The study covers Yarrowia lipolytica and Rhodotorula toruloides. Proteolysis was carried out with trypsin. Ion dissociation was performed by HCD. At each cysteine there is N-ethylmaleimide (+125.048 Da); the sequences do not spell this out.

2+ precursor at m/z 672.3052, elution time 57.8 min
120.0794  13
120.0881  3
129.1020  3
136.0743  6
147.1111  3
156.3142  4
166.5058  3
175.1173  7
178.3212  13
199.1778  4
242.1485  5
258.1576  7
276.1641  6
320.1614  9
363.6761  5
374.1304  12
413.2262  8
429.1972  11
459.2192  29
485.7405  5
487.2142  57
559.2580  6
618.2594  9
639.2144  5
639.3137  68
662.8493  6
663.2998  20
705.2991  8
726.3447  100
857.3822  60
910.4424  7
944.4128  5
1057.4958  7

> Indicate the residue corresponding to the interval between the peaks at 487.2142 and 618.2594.
gap=131.0452; residue=methionine (M); residue mass=131.0405

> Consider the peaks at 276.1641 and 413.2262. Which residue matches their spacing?
gap=137.0621; residue=histidine (H); residue mass=137.0589

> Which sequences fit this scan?
[Gln->pyro-Glu]-QDFLMSPEHTR, probability 0.99

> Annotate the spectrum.
120.0794: Imm-F, 175.1173: y1, 258.1576: y2-H2O, 276.1641: y2, 320.1614: y5++, 363.6761: y6++, 374.1304: b3, 413.2262: y3, 429.1972: y7++, 459.2192: a4, 485.7405: y8++, 487.2142: b4, 618.2594: b5, 639.3137: y5, 663.2998: parent-H2O++, 726.3447: y6, 857.3822: y7

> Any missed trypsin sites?
None were missed.

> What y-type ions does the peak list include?
y1, y2, y3, y5, y6, y7 and y8.

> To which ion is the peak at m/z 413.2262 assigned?
The peak at m/z 413.2262 is the ion y3, which here means the last 3 residues (HTR), charge 1+.

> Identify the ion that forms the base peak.
m/z 726.3447 is identified as y6, representing the last 6 residues (SPEHTR), charge 1+.